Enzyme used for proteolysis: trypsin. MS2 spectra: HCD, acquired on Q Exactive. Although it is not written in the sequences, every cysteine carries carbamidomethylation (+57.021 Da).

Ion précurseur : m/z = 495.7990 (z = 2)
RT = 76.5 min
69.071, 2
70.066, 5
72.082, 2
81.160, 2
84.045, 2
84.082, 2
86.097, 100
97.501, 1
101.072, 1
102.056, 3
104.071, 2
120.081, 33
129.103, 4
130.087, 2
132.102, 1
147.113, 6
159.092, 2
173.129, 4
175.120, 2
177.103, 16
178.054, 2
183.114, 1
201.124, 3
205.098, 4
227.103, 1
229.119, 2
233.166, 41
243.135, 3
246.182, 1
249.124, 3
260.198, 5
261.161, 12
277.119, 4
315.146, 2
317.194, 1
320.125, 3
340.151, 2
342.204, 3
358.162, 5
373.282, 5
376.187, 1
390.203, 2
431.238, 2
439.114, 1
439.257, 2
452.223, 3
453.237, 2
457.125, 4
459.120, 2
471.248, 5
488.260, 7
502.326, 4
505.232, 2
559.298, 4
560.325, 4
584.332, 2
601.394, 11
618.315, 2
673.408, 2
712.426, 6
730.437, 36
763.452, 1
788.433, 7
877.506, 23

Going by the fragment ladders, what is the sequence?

For the precursor at m/z 495.7990 in charge state 2+, the neutral mass is 989.583 Da.

The y series goes from the C-terminus, and its starting value is water plus a proton (19.018):
y1 147.113: +128.095 = K
y2 260.198: +113.085 = L/I
y3 373.282: +113.084 = L/I
y4 502.326: +129.044 = E
y5 601.394: +99.068 = V
y6 730.437: +129.043 = E
y7 877.506: +147.069 = F
Step from the final y ion to the whole peptide (MH+): 113.08 = L/I

b ladder from the N-terminus, baseline proton = 1.007:
b2 261.161: +260.154 = a gap that fits F + L/I (order open)
b3 390.203: +129.042 = E
b5 618.315: +228.112 = a gap that fits D + L/I, or E + V, or M + P (order open)
From the last b ion to the whole peptide (MH+, less water): 354.27 = a gap, not read here

Match: IFEVELLK, calculated mass 989.580 Da. The masses do not tell L from I, so that choice is not read from the ladders.

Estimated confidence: very strong, 99%
Ions assigned: imm. V at 72.082; imm. E-H2O at 84.045; imm. K-NH3 at 84.082; imm. L/I at 86.097; imm. E at 102.056; imm. F at 120.081; y1-H2O at 129.103; y1-NH3 at 130.087; y1 at 147.113; internal-EV-CO at 201.124; internal-EV at 229.119; a2 at 233.166; internal-EL at 243.135; internal-FE-CO at 249.124; y2 at 260.198; b2 at 261.161; internal-FE at 277.119; internal-EVE-H2O at 340.151; internal-VEL at 342.204; internal-EVE at 358.162; y3 at 373.282; internal-FEV at 376.187; b3 at 390.203; y7 2+ at 439.257; internal-EVEL at 471.248; y4 at 502.326; internal-FEVE at 505.232; y5 at 601.394; b5 at 618.315; y6-H2O at 712.426; y6 at 730.437; y7 at 877.506